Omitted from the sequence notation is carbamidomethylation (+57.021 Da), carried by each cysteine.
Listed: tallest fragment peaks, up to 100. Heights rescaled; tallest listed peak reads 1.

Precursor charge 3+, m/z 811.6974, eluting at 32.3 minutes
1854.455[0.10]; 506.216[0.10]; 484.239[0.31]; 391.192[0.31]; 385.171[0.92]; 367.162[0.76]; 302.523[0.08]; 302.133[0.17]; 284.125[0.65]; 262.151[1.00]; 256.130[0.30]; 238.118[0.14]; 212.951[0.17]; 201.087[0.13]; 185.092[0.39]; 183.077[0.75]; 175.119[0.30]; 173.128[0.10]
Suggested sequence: (ac)-SATTVTGTSGEDRSDYTRDESR
How sure: high
Modified residues: acetylation on the N-terminus | Molecular formula: C95H153N31O44 | Matched intensity: 69% | Backbone bonds with an ion: 6 of 21 | Order taken from the database: S1-A2, T4-R18
Explained peaks: y1 175.119 | b2-H2O 183.077 | b2 201.087 | y2 262.151 | b3-H2O 284.125 | b3 302.133 | b4-H2O 385.171 | y3 391.192 | b5-H2O 484.239 | y4 506.216

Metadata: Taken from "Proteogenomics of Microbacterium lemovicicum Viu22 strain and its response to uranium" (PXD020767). The sample analysed here came from Microbacterium sp. LEw-1055. The digesting enzyme was trypsin. Mass spectrometer used: Q Exactive HF.